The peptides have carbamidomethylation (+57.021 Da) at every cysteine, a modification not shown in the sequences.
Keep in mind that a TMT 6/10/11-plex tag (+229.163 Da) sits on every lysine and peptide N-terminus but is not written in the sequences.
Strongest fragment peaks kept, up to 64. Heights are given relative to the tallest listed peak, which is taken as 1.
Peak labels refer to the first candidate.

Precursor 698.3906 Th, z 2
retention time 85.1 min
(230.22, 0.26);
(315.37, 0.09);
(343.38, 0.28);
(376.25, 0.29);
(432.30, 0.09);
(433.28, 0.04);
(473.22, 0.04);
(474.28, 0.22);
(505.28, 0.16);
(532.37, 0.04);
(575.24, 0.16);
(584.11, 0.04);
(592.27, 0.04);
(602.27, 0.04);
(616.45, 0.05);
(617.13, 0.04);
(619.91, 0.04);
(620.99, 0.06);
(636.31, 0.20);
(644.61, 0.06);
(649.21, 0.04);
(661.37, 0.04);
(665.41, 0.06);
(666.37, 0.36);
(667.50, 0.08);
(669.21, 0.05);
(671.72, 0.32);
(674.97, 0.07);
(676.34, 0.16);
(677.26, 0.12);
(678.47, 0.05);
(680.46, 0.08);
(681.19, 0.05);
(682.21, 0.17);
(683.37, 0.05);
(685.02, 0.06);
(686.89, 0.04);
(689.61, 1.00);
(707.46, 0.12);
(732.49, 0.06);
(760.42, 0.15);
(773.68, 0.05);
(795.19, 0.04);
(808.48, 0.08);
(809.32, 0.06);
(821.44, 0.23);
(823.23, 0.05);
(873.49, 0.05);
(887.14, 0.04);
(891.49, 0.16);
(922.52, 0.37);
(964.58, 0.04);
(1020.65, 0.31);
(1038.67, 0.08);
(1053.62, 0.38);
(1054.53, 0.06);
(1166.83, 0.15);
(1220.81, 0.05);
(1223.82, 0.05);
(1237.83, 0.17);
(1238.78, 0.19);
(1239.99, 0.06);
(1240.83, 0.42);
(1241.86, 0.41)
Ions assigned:
| m/z | ion |
|---|---|
| 689.61 | precursor-H2O++ |
| 1053.62 | y7+ |
| 922.52 | y6+ |
| 1020.65 | b7+ |
| 376.25 | y1+ |
| 343.38 | b1+ |
| 821.44 | y5+ |
| 474.28 | b2+ |
| 636.31 | y3+ |
| 575.24 | b3+ |
| 891.49 | b6+ |
| 505.28 | y2+ |
| 760.42 | b5+ |
| 707.46 | y4+ |
| 315.37 | a1+ |
| 732.49 | a5+ |
| 1054.53 | y7+ iso1 |
| 873.49 | b6-H2O+ |
| 661.37 | a4+ |
What it could be:
1. LMTNAMEK (prob. 99%)
Calculated monoisotopic mass: 1394.7667 Da | Precursor mass error: -0.1 ppm | Bond coverage: 7 of 7 | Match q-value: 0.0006 | Protein match: Cullin 1 (PAPYR_2292, A0ABQ8UQZ9) | Residues the ladder does not order: none

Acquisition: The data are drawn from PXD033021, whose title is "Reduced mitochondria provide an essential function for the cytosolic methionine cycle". The sample comes from Paratrimastix pyriformis. Conditions of this sample: material: cells; tmt channels: differential centrifugation subcellular fractions (LOPIT). Proteins were proteolysed with trypsin. Fragmentation by CID; spectra measured on Orbitrap Fusion. The fragment scans are low resolution (about ±0.5 m/z).